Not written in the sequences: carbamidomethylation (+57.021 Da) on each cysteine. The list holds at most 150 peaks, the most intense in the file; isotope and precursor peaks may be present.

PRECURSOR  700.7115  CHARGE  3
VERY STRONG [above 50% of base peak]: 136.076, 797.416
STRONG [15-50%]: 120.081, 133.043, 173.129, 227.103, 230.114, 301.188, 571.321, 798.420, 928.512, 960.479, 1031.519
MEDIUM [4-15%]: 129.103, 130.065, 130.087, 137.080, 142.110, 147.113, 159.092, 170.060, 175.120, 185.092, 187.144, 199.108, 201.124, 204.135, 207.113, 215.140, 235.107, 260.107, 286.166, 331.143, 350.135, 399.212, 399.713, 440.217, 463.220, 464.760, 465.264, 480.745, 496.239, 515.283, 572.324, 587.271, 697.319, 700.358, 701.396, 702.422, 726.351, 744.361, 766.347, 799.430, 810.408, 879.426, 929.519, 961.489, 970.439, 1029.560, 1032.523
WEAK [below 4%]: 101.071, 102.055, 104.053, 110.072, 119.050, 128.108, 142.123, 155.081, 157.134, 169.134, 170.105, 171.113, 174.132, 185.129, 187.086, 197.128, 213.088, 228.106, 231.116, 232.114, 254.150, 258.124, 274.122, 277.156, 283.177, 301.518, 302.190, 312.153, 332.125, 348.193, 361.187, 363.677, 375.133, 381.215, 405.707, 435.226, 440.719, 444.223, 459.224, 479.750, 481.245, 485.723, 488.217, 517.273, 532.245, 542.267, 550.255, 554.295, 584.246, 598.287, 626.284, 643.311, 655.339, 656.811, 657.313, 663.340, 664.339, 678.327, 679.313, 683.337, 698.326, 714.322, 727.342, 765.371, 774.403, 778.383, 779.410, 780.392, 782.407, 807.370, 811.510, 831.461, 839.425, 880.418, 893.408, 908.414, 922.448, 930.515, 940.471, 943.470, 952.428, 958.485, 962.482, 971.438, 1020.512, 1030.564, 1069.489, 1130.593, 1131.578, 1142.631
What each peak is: y1 +K 147.113, y5²⁺ 301.188, y6 +T 702.422, y7 +E 831.461, y8 +P 928.512, y8²⁺ 464.760, y9 +T 1029.560, y9²⁺ 515.283, b2 +LT 215.140, b9 958.485, y1-H2O 129.103, y1-NH3 130.087, b2-H2O 197.128, b4-H2O 381.215, b8-H2O 839.425, b9-H2O 940.471, a2 187.144, imm(Q) 101.071, imm(E) 102.055, imm(F) 120.081, y8²⁺ M+1 465.264, y8 M+1 929.519, y8 M+2 930.515, y9 M+1 1030.564
Match: LTPSPVDFTITPETLQNVK (prob. 90%)
Modified residues: none
Formula: C95H154N22O31
Theoretical neutral mass: 2099.1150 Da
Mass error: -1.1 ppm
Explained intensity: 17%
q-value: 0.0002
Observed mass: 2099.113 Da
Order taken from the database: L1-T2, P3-T9, L15-V18

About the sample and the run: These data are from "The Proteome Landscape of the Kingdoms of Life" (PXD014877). Sample conditions: organism: Gallus gallus; fraction: high-pH fraction 7. The protein sample was treated with trypsin for digestion. Acquisition details: instrument Q Exactive, fragmentation HCD.